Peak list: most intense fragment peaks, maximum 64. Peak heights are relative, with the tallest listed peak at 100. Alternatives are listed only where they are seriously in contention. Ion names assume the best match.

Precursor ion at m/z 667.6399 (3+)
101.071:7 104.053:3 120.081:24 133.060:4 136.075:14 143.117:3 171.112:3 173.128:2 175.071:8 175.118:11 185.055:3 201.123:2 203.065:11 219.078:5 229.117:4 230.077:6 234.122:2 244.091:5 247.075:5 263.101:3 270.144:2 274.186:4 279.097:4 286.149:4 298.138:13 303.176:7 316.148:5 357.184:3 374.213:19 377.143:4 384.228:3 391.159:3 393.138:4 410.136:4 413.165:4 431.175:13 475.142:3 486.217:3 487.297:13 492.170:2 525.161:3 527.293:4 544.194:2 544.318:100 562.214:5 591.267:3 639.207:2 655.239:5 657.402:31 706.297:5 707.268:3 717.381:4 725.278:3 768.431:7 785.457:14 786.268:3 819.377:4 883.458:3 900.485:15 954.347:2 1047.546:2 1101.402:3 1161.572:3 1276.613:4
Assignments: immonium Q = 101.071, immonium M = 104.053, immonium F = 120.081, immonium Y = 136.075, internal IG-28 = 143.117, internal IG = 171.112, internal SI-28 = 173.128, a2 = 175.071, y1 = 175.118, b2-18 = 185.055, internal SI = 201.123, b2 = 203.065, internal DM-28 = 219.078, internal ID = 229.117, internal DN = 230.077, internal DQ = 244.091, internal DM = 247.075, internal FD = 263.101, internal YD = 279.097, y2-17 = 286.149, b3-18 = 298.138, y2 = 303.176, b3 = 316.148, y3-17 = 357.184, y3 = 374.213, internal DNF = 377.143, internal FDQ = 391.159, internal YDN = 393.138, internal DMY = 410.136, b4-18 = 413.165, b4 = 431.175, y4 = 487.297, internal DNFD = 492.170, internal DMYD = 525.161, y5-17 = 527.293, y5 = 544.318, b5 = 562.214, y6 = 657.402, b6-18 = 707.268, b6 = 725.278, y7-17 = 768.431, y7 = 785.457, y8-17 = 883.458, y8 = 900.485, b8 = 954.347, y9 = 1047.546, y11 = 1276.613
Best hit: DSIDMYDNFDQIGLAQR
Reliability: high, 99%
PTMs: none
Molecular formula: C85H129N23O31S
Theoretical neutral mass: 1999.8946 Da
Precursor mass error: +1.7 ppm
Explained intensity: 88%
From protein: Clathrin heavy chain (AXG93_2402s1260, A0A176VTJ1)
Position in protein: 1496-1512
Observed mass: 1999.898 Da
Order taken from the database: D1-S2, D7-N8

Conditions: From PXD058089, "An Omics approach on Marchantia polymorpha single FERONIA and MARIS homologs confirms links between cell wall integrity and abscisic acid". Sample source (organism): Marchantia polymorpha. Conditions of this sample: run type: fraction series; material: thallus with rhizoids; pooled conditions: Tak-1, Tak-2, Mpfer-1, Mpmri-1; extract: strong cation exchange fractionation; fraction: SCX fraction 5. Digestion: trypsin. MS/MS on Q Exactive Plus, fragmentation by HCD.